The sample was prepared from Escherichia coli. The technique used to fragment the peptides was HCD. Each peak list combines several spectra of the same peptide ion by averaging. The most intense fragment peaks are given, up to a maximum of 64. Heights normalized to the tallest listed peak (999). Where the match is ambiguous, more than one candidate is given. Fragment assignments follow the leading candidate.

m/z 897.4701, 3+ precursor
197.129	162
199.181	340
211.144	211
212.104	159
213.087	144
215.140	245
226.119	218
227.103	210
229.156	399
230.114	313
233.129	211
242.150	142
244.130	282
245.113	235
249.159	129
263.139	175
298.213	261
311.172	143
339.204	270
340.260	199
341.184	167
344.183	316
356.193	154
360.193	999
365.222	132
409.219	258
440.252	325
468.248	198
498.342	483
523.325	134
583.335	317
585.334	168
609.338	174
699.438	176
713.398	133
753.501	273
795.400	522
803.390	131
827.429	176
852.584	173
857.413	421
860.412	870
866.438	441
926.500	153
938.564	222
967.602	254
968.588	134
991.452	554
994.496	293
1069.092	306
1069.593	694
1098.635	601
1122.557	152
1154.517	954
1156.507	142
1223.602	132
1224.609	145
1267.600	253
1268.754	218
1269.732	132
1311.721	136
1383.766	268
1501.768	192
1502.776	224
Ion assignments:
199.18  a2
340.26  b3
803.39  y7
860.41  y8
938.56  b9
991.45  y9
1154.52  y10
1267.60  y11
Call: LLILDVDGVLSDGLIYMGNNGEELK
Confidence in the match: very likely
PTMs: none
Molecular formula: C119H196N28O40S
Cleavages seen: 7 of 24
Protein match: 3-deoxy-D-manno-octulosonate 8-phosphate phosphatase KdsC (kdsC, P0ABZ4)
Order not fixed by the main ion series: L4-V9, L10-L14, N19-K25